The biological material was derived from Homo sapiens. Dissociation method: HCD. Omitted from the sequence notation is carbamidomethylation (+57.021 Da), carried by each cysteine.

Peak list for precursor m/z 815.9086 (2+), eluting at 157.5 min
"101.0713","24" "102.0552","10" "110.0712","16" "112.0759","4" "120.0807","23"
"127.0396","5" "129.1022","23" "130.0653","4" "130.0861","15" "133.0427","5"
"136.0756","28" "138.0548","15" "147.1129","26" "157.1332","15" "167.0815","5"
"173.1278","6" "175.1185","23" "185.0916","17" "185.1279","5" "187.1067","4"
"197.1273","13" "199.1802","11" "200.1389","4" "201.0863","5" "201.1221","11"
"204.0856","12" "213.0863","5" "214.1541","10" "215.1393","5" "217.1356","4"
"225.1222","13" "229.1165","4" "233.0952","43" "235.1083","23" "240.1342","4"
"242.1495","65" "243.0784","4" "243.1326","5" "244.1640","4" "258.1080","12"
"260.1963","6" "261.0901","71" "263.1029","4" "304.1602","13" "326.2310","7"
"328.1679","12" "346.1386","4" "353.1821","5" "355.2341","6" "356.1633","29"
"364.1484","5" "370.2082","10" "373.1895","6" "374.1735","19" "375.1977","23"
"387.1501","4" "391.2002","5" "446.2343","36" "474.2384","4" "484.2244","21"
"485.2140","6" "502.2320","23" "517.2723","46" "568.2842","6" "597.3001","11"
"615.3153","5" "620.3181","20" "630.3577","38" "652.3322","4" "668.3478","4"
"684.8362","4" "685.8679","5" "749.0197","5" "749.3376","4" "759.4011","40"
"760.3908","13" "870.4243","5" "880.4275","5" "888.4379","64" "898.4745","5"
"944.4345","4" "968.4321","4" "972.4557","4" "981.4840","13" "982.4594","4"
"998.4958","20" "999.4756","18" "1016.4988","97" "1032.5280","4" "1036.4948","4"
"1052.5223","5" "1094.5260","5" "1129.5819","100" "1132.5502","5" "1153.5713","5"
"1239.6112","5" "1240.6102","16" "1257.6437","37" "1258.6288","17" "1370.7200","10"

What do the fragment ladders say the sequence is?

Neutral mass 1629.803 Da (precursor m/z 815.9086, 2+).

y ladder, read from the C-terminal end, beginning with water plus a proton (19.018):
y1 175.1185: +156.1007 = R
y2 304.1602: +129.0417 = E
y3 375.1977: +71.0375 = A
y4 446.2343: +71.0366 = A
y5 517.2723: +71.0380 = A
y6 630.3577: +113.0854 = L/I
y7 759.4011: +129.0434 = E
y8 888.4379: +129.0368 = E
y9 1016.4988: +128.0609 = Q
y10 1129.5819: +113.0831 = L/I
y11 1257.6437: +128.0618 = Q
y12 1370.7200: +113.0763 = L/I
How far from the last y ion to MH+? 260.09 = maybe E + M; order not shown

The b ions, taken from the N-terminus, build up from a proton (1.007):
b2 261.0901: +260.0828 = maybe E + M; order not shown
b3 374.1735: +113.0834 = L/I
b4 502.2320: +128.0585 = Q
b5 615.3153: +113.0833 = L/I

Result: {260.0828}LQLQEELAAAER, incomplete where a mass is shown. I and L are not distinguished.

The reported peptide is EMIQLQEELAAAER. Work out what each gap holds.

260.0828 = EM (calculated 260.083)
Whole peptide: calculated 1629.803 Da, measured 1629.803.

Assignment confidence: almost certain, 99%
Ions assigned:
m/z 101.0713: immonium Q
m/z 102.0552: a1
m/z 157.1332: int LA-CO
m/z 175.1185: y1
m/z 185.1279: int LA
m/z 201.0863: int AE
m/z 214.1541: int IQ-CO
m/z 215.1393: int EL-CO
m/z 225.1222: int EL-H2O
m/z 233.0952: a2
m/z 242.1495: int IQ
m/z 243.0784: b2-H2O
m/z 243.1326: int EL
m/z 258.1080: int QE
m/z 261.0901: b2
m/z 304.1602: y2
m/z 355.2341: int IQL
m/z 356.1633: b3-H2O
m/z 370.2082: int QLQ
m/z 373.1895: int MIQ
m/z 374.1735: b3
m/z 375.1977: y3
m/z 387.1501: int QEE
m/z 446.2343: y4
m/z 474.2384: a4
m/z 484.2244: b4-H2O
m/z 502.2320: b4
m/z 517.2723: y5
m/z 597.3001: b5-H2O
m/z 615.3153: b5
m/z 620.3181: y11-H2O^2
m/z 630.3577: y6
m/z 685.8679: y12^2
m/z 759.4011: y7
m/z 870.4243: y8-H2O
m/z 888.4379: y8
m/z 998.4958: y9-H2O
m/z 999.4756: y9-NH3
m/z 1016.4988: y9
m/z 1129.5819: y10
m/z 1240.6102: y11-NH3
m/z 1257.6437: y11
m/z 1370.7200: y12